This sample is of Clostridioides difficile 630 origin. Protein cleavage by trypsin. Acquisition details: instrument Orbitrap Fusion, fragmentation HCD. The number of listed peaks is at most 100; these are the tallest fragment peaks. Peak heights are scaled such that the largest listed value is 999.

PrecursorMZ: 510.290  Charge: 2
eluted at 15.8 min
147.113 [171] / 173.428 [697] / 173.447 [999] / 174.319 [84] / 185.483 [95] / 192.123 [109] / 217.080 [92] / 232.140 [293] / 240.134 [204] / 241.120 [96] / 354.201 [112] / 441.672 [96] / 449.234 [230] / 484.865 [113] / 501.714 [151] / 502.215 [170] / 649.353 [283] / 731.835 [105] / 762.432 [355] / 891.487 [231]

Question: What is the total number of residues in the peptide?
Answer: 9 residues.

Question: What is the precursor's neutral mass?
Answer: 1018.565 Da, where the mass equals 2 times (m/z − 1.00728).

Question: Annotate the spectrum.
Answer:
y7	762.432
y6	649.353
y8	891.487
y4	449.234
b2-H2O	240.134
y1	147.113
b3-NH3	354.201
b2-NH3	241.120

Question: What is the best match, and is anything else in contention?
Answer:
1. KELTVSNTK - very strong, 99%

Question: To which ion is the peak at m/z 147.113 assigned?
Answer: The identity of the m/z 147.113 peak is y1: the last residue (K), charge 1+.

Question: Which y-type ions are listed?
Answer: y1, y4, y6, y7 and y8.